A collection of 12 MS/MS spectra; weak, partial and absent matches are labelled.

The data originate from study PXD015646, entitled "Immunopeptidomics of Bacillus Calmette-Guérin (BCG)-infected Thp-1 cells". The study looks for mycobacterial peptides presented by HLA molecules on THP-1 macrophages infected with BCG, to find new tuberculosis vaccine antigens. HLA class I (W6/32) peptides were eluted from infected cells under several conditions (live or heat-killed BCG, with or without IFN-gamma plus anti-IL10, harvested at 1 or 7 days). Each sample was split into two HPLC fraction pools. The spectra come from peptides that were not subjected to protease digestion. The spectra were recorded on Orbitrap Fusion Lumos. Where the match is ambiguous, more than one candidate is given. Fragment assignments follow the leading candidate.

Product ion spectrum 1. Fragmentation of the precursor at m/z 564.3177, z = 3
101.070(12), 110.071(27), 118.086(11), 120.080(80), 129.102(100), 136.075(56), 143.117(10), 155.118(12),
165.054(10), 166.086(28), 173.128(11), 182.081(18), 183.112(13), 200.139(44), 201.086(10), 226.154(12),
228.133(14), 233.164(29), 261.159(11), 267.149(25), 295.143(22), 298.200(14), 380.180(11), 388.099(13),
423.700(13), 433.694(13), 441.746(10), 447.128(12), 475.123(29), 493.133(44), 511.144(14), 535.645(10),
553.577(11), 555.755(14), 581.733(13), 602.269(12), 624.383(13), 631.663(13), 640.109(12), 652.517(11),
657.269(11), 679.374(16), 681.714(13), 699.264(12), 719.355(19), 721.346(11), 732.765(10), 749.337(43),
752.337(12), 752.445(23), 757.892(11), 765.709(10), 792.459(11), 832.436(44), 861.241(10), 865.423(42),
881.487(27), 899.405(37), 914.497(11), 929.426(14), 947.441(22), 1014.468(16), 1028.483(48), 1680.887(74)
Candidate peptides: no reliable match
Measured neutral mass: 1689.931 Da

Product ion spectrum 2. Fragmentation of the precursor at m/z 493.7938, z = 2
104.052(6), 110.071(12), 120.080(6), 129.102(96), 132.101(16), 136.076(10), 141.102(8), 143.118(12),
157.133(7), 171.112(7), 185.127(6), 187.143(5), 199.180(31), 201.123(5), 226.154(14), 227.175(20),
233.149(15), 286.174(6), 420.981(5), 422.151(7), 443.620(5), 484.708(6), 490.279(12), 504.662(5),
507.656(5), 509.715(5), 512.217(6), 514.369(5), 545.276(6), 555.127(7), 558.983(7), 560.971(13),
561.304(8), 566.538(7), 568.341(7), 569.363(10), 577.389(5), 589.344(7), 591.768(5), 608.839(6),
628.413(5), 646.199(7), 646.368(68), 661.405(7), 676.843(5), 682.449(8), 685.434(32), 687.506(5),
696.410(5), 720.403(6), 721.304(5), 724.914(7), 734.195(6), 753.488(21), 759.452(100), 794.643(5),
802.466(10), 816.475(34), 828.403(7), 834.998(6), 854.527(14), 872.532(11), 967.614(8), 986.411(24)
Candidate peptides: unidentified
Measured neutral mass: 985.573 Da

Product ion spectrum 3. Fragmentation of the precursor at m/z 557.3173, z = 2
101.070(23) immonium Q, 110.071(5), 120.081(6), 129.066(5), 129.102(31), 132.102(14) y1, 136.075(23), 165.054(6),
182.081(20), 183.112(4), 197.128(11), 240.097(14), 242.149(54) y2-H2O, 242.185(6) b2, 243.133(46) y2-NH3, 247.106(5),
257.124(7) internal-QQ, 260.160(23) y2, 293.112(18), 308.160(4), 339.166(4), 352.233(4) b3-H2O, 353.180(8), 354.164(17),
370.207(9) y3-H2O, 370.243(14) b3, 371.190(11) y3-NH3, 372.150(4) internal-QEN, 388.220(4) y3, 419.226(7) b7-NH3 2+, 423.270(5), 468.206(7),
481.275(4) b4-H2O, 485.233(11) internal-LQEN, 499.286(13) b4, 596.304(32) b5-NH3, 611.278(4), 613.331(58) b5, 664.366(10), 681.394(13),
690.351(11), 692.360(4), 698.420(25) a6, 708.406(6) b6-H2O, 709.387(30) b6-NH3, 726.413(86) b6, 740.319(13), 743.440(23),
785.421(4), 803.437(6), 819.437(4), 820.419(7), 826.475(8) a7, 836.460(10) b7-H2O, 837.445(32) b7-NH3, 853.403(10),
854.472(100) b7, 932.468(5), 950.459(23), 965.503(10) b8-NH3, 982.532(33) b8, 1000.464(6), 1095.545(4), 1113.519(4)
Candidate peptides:
  KLQENLQQL: 90%
Molecular formula: C48H84N14O16
Measured neutral mass: 1112.620 Da
Residues whose order the peaks leave open: K1-L2

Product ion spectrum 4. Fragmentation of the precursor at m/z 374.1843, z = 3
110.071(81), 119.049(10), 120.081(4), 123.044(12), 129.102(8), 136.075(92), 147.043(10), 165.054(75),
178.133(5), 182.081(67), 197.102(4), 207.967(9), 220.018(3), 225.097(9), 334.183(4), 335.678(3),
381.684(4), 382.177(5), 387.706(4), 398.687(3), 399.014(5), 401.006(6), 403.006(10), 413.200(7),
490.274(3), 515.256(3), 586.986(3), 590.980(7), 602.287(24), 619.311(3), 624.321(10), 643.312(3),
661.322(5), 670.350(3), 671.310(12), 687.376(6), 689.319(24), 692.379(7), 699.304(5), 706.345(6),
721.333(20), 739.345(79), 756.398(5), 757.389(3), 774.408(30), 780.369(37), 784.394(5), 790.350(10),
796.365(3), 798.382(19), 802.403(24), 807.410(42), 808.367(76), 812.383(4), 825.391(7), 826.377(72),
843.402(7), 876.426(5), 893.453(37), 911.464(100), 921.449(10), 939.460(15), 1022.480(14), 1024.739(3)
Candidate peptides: no reliable match
Measured neutral mass: 1119.531 Da

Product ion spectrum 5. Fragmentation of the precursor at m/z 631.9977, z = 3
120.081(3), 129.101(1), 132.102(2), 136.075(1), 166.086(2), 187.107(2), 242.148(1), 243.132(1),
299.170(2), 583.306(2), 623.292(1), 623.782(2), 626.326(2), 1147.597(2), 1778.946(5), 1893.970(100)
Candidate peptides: unidentified
Measured neutral mass: 1892.971 Da

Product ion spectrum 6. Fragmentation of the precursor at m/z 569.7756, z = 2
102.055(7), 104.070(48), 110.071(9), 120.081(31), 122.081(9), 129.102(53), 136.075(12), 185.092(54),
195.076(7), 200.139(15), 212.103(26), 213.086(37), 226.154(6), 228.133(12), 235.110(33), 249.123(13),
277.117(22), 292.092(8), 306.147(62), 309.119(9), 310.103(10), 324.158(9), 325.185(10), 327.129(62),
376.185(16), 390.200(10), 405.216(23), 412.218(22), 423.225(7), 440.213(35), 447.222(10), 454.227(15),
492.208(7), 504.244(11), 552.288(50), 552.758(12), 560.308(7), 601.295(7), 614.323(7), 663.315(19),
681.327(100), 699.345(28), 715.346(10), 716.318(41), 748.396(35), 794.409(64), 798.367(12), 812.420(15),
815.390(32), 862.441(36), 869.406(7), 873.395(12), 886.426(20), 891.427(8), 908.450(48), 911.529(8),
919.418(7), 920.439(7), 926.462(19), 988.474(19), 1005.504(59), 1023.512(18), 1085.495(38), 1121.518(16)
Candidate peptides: unidentified
Measured neutral mass: 1137.537 Da

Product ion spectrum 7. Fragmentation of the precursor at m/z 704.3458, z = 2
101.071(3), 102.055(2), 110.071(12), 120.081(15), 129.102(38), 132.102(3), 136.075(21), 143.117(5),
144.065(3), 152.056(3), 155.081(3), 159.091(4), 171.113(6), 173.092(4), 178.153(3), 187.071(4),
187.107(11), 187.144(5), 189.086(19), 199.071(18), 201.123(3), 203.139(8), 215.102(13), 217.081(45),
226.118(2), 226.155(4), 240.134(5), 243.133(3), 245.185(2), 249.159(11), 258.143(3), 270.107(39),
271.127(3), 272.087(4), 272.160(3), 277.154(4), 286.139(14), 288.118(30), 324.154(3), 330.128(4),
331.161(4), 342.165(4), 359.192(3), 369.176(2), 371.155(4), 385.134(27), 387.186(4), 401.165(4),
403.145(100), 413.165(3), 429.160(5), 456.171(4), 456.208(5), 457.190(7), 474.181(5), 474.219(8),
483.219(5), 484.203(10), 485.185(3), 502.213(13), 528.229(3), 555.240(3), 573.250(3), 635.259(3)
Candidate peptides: not identified
Measured neutral mass: 1406.677 Da

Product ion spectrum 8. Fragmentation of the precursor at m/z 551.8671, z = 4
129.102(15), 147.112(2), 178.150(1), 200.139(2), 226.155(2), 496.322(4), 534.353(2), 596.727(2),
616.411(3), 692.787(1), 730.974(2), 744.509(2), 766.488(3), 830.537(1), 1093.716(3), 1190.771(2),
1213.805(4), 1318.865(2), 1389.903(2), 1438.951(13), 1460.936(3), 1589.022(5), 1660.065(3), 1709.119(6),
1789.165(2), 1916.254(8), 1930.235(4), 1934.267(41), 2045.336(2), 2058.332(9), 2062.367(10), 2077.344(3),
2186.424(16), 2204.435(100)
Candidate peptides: no confident match
Measured neutral mass: 2203.439 Da

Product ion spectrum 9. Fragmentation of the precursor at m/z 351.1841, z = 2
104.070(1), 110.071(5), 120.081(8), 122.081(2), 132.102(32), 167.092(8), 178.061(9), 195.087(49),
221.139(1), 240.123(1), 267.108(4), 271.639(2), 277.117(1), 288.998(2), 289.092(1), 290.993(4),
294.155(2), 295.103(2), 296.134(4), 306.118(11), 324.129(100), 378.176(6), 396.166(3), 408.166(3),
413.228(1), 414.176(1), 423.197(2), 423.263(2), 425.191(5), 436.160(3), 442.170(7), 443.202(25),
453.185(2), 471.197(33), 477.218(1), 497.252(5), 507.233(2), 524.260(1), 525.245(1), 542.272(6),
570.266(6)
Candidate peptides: no confident match
Measured neutral mass: 700.354 Da

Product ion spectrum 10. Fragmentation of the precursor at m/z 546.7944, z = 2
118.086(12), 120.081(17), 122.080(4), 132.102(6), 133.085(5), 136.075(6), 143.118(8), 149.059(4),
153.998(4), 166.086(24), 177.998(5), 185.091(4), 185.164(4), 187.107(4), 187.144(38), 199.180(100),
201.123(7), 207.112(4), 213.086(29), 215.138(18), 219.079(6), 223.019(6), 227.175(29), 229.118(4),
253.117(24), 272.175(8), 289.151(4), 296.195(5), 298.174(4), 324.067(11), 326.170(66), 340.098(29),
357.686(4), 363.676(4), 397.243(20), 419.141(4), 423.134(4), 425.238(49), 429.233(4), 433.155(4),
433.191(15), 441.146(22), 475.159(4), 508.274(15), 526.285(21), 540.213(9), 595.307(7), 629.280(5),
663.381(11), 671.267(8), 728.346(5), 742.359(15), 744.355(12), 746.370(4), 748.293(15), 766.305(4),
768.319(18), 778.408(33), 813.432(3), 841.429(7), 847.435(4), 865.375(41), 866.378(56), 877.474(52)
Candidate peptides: unidentified
Measured neutral mass: 1091.574 Da

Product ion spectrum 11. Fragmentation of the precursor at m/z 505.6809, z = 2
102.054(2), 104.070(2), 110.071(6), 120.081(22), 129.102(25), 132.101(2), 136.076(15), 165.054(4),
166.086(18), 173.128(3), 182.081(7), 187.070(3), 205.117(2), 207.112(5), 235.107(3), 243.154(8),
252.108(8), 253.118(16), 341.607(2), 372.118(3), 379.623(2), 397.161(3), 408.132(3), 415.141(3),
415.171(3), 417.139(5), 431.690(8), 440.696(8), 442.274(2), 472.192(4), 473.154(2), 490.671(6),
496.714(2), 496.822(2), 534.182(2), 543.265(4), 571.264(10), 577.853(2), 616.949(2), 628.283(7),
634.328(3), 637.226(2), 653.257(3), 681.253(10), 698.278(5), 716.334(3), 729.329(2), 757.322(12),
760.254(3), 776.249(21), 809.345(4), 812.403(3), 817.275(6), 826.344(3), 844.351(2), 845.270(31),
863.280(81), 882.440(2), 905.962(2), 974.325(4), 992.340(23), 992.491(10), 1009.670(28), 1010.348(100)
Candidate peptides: no reliable match
Measured neutral mass: 1009.347 Da

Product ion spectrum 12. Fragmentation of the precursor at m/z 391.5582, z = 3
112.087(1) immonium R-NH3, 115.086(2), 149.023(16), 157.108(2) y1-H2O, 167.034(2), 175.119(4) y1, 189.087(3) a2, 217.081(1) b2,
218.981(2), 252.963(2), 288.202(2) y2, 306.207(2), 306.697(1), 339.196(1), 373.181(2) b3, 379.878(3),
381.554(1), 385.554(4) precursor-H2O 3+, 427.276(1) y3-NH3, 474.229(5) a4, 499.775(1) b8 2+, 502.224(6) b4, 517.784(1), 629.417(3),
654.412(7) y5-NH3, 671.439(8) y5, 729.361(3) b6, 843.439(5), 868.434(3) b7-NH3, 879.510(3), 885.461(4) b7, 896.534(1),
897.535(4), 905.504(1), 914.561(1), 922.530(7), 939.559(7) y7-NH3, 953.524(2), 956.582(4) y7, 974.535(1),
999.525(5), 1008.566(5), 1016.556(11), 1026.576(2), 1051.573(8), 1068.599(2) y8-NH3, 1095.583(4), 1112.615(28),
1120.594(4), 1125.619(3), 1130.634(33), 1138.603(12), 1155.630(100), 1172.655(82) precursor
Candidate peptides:
  SEREARRLR: 90%
Molecular formula: C46H85N21O15
Measured neutral mass: 1171.653 Da
Residues whose order the peaks leave open: S1-E2, A5-R6